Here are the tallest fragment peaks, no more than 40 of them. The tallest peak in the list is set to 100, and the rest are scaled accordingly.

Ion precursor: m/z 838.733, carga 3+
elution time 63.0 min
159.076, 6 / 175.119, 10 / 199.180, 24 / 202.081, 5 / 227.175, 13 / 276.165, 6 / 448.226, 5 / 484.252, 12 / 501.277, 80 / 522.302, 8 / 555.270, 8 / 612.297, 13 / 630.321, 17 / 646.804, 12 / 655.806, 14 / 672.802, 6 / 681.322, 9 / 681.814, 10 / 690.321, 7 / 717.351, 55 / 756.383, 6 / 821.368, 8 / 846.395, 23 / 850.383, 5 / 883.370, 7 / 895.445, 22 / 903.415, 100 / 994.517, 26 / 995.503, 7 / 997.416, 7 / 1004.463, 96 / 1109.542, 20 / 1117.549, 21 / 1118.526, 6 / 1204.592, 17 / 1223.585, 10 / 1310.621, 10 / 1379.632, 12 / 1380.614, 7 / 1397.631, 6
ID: IISAHGC[+57.0215]K[+27.9949]VDNSSLTGESEPQTR (probable)
Modifications: carbamidomethylation on C7 and formylation on K8
Calculated monoisotopic mass: 2513.1816 Da
Bonds covered: 16 of 22
Source protein: Sodium/potassium-transporting ATPase subunit alpha-3 (Atp1a3, Q6PIC6)
Position in protein: 195-217
Protein's organism: Mus musculus
Neutral mass: 2513.177 Da
Ion assignments: y1 (175.119) | y2 (276.165) | y4 (501.277) | y5 (630.321) | y6 (717.351) | y7 (846.395) | y8 (903.415) | y9 (1004.463) | y10 (1117.549) | b2 (227.175) | b5 (522.302) | b8 (895.445) | b8²⁺ (448.226) | b9 (994.517) | b10 (1109.542) | b10²⁺ (555.270) | b11 (1223.585) | b11²⁺ (612.297) | b12 (1310.621) | b12²⁺ (655.806) | y4-NH3 (484.252) | b12-H2O²⁺ (646.804) | b13-H2O (1379.632) | b13-NH3 (1380.614) | b13-H2O²⁺ (690.321) | a2 (199.180) | SA internal (159.076) | NS internal (202.081)

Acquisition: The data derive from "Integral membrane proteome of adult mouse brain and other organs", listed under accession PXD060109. The biological material was derived from Mus musculus. The sample: genotype: wild type; material: forebrain; extract: integral membrane fraction (carbonate-extracted); time: adult. Proteins were digested with trypsin.